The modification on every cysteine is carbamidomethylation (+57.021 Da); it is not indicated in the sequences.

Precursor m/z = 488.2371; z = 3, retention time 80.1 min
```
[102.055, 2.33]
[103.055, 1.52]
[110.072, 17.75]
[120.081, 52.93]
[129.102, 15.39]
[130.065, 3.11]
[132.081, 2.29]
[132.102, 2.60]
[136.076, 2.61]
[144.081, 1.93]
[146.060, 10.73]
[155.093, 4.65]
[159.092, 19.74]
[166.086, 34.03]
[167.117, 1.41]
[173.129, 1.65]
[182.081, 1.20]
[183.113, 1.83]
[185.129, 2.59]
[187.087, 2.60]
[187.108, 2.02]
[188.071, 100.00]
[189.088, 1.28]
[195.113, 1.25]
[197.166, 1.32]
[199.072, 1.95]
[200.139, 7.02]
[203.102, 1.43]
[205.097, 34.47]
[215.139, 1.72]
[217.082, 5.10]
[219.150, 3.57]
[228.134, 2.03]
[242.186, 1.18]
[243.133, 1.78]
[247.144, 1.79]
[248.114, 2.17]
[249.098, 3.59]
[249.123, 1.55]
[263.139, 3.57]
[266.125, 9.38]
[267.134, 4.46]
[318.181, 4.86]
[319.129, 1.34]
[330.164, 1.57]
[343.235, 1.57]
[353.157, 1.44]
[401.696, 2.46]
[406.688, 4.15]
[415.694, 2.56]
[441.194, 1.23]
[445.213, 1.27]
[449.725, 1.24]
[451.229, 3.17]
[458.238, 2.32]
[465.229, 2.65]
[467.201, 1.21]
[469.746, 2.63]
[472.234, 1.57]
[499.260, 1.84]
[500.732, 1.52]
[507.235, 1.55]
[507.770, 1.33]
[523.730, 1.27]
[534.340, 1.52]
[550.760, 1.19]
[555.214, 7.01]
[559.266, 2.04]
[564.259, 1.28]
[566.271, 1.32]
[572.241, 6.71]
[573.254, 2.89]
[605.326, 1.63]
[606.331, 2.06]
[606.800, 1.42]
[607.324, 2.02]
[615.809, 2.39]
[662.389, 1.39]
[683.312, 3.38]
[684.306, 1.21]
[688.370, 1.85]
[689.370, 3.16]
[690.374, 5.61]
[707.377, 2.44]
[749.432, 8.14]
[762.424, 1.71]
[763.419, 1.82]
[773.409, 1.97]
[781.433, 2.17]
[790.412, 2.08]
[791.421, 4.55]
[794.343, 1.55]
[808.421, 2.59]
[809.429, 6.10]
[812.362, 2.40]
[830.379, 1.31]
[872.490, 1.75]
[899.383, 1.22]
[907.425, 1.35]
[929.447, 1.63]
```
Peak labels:
| m/z | ion |
|---|---|
| 205.097 | y(1) +W |
| 318.181 | y(2) +L |
| 266.125 | b(2) +HQ |
| 353.157 | b(3) +S |
| 555.214 | b(5) +SD |
| 683.312 | b(6) +K |
| 830.379 | b(7) +F |
| 415.694 | b(7)++ |
| 929.447 | b(8) +V |
| 465.229 | b(8)++ |
| 187.087 | y(1)-H2O |
| 248.114 | b(2)-H2O |
| 249.098 | b(2)-NH3 |
| 812.362 | b(7)-H2O |
| 406.688 | b(7)-H2O++ |
| 564.259 | b(10)-H2O++ |
| 330.164 | SEL internal |
| 102.055 | imm. E |
| 110.072 | imm. H |
| 120.081 | imm. F |
| 159.092 | imm. W |
Top hit: HQSSDKFVSELW
Certainty: 99%
Modifications: none | Chemical formula: C66H95N17O21 | Calculated monoisotopic mass: 1461.6888 Da | Precursor mass error: +0.4 ppm | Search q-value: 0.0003 | Measured neutral mass: 1461.689 Da

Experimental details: The sample material stems from Homo sapiens. Proteins were digested with chymotrypsin. Fragment spectra were generated by HCD and measured on Q Exactive Plus.